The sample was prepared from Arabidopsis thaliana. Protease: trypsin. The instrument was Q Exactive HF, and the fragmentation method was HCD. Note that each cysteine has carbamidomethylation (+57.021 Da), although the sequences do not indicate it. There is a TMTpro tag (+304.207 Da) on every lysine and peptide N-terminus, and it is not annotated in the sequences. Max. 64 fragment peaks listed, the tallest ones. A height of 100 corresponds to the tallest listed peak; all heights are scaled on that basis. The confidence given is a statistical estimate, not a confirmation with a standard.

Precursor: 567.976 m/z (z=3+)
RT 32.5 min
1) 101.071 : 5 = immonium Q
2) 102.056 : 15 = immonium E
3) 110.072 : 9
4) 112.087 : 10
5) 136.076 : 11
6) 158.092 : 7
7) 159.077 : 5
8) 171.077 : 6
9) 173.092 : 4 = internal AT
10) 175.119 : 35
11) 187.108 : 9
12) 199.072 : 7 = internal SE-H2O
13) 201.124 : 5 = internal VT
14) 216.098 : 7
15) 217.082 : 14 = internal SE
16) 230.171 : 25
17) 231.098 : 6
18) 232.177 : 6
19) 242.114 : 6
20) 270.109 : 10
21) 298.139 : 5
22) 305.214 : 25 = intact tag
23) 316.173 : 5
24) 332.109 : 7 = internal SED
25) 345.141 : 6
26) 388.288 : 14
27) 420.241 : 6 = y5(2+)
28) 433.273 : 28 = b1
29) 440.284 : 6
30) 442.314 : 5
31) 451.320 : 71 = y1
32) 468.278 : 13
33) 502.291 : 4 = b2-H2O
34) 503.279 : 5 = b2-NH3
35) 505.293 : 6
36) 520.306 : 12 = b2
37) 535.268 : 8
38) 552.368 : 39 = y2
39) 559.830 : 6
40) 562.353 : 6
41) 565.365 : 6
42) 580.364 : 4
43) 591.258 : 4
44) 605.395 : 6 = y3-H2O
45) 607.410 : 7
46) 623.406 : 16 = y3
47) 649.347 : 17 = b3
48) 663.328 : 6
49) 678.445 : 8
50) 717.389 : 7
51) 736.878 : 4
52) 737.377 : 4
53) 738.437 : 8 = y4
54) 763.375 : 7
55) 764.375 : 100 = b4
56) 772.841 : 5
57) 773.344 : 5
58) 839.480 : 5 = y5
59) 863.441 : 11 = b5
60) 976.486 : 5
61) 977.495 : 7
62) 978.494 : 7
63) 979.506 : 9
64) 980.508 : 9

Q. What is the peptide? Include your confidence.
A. QSEDVTDATK (prob. 99%)

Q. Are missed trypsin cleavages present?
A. No, none.

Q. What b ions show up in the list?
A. b1, b2, b3, b4 and b5.

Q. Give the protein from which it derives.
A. Sister chromatid cohesion protein PDS5 homolog A (PDS5A, B6EUB3), residues 1036 to 1045; number of other genes with the same peptide: 4.